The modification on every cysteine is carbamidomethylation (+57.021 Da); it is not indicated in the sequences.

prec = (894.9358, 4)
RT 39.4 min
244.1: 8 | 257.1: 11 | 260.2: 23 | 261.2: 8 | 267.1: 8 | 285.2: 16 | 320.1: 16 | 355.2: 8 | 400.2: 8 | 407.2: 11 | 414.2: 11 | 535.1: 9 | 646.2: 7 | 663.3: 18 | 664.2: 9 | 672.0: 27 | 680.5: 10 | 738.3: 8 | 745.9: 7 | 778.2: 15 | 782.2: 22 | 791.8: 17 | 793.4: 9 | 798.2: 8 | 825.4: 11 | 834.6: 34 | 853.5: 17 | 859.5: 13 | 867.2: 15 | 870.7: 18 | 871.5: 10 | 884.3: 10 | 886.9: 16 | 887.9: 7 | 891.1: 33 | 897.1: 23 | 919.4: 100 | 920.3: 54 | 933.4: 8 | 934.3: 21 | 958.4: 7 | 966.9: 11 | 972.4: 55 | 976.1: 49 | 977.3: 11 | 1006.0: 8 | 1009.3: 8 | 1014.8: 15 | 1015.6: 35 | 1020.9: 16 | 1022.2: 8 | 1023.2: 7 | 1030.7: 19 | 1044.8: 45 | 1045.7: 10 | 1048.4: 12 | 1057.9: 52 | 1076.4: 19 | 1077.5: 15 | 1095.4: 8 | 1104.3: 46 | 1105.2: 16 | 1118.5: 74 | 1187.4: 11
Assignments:
mz,ion
260.2,y2 +LK
407.2,y3 +F
535.1,y4 +Q
663.3,y5 +Q
778.2,y6 +D
1076.4,y9 +GQI
672.0,y11^2 +HE
870.7,y14^2 +LHF
320.1,b3 +TAF
738.3,b6 +VYR
867.2,b7 +E
919.4,b16^2
976.1,b17^2 +L
1044.8,b18^2 +H
834.6,b21^3 +FHE
972.4,b25^3
646.2,y5-NH3
1048.4,b9-NH3
966.9,b17-H2O^2
664.2,y5 M+1
1077.5,y9 M+1
Matches:
1. TAFVYREPTEEDRAGDLHFHEGQIDQQFLK (99%)
Mods: none
Bond coverage: 13 of 29
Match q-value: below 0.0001
Protein's organism: Bacillus subtilis

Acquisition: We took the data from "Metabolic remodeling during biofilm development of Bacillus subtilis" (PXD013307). Sample source (organism): Bacillus subtilis subsp. subtilis NCIB 3610 = ATCC 6051 = DSM 10. Experimental condition: strain: NCIB 3610; material: pellicle biofilm cells; time: 32 h. Protease: trypsin. Fragmented using HCD. MS2 resolution: low (0.5 m/z tolerance).